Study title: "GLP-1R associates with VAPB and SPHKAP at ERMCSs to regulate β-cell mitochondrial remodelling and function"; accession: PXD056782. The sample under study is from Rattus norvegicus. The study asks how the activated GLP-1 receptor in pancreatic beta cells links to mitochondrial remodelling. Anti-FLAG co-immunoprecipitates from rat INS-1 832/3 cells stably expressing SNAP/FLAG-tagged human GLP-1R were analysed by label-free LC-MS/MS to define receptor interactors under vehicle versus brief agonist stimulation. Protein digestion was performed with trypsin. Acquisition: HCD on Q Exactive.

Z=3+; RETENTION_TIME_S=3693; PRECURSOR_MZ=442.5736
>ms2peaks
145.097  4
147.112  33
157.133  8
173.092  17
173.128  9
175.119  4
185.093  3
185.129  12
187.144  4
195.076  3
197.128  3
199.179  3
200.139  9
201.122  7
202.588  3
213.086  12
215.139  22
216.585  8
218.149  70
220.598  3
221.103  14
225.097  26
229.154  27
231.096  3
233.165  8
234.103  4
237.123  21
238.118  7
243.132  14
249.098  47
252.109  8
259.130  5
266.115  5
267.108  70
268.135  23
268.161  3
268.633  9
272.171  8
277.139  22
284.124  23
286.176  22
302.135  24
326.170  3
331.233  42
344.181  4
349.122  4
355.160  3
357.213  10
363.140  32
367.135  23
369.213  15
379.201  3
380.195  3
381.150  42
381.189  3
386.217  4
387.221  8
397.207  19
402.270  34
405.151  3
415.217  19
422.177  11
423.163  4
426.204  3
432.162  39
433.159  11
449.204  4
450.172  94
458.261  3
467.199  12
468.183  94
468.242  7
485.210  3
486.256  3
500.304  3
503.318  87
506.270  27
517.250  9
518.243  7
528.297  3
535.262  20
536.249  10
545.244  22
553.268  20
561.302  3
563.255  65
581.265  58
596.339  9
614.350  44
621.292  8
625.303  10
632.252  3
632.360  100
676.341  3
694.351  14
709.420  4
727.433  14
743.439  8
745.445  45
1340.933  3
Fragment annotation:
- 145.097: internal-TA-CO
- 147.112: y1
- 157.133: internal-AL-CO
- 173.092: internal-TA
- 185.129: internal-AL
- 200.139: y2-H2O
- 201.122: y2-NH3
- 213.086: internal-ET-H2O
- 215.139: internal-LE-CO
- 218.149: y2
- 231.096: internal-ET
- 243.132: internal-LE
- 249.098: b2-H2O
- 252.109: internal-HN
- 267.108: b2
- 284.124: internal-ETA-H2O
- 286.176: internal-TAL
- 302.135: internal-ETA
- 326.170: internal-LET-H2O
- 331.233: y3
- 344.181: internal-LET
- 357.213: internal-TALA
- 363.140: b3-H2O
- 381.150: b3
- 402.270: y4
- 415.217: internal-LETA
- 450.172: b4-H2O
- 468.183: b4
- 503.318: y5
- 553.268: a5
- 563.255: b5-H2O
- 581.265: b5
- 614.350: y6-H2O
- 632.360: y6
- 676.341: b6-H2O
- 694.351: b6
- 727.433: y7-H2O
- 745.445: y7
Candidate: EHNSILETALAK - confident
Modified residues: none
Molecular formula: C57H96N16O20
Error: +0.2 ppm
Share of listed intensity explained: 69%
Backbone bonds with an ion: 10 of 11
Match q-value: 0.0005
Taxon: Rattus norvegicus
Observed mass: 1324.699 Da
Residues the ladder does not order: E1-H2